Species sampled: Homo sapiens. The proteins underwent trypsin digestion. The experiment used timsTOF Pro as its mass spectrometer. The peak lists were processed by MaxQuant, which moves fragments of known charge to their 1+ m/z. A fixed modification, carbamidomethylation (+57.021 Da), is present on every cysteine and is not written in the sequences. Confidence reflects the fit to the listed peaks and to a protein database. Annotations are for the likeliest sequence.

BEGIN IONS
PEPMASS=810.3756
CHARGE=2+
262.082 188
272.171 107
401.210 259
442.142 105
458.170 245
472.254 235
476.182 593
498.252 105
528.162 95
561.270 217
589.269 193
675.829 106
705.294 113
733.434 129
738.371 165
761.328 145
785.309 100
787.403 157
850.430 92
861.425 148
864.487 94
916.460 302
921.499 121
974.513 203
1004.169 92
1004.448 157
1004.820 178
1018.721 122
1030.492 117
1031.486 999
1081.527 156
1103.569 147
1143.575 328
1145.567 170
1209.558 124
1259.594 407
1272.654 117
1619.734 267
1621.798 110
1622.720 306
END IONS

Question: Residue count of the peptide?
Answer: The peptide has 13 residues.

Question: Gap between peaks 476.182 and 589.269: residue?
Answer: The peaks are 113.087 apart, matching leucine or isoleucine (L/I) with residue mass 113.084.

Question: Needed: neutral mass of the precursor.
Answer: The m/z less the proton mass (1.00728), all multiplied by 2, is 1618.737 Da.

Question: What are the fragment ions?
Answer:
| m/z | ion |
|---|---|
| 272.17 | y2 +PR |
| 401.21 | y3 +E |
| 787.40 | y6 +CLL |
| 916.46 | y7 +E |
| 1031.49 | y8 +N[+0.9840] |
| 1259.59 | y10 +DI |
| 262.08 | b2 +TC |
| 476.18 | b4 +VD |
| 589.27 | b5 +I |
| 458.17 | b4-H2O |
| 561.27 | a5 |
| 1619.73 | precursor |

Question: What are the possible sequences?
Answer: TCVDIN[+0.9840]ECLLEPR, 99%

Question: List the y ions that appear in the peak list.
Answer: y2, y3, y6, y7, y8 and y10.

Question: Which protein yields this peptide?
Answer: Fibrillin-1 (FBN1, P35555), residues 1970 to 1982.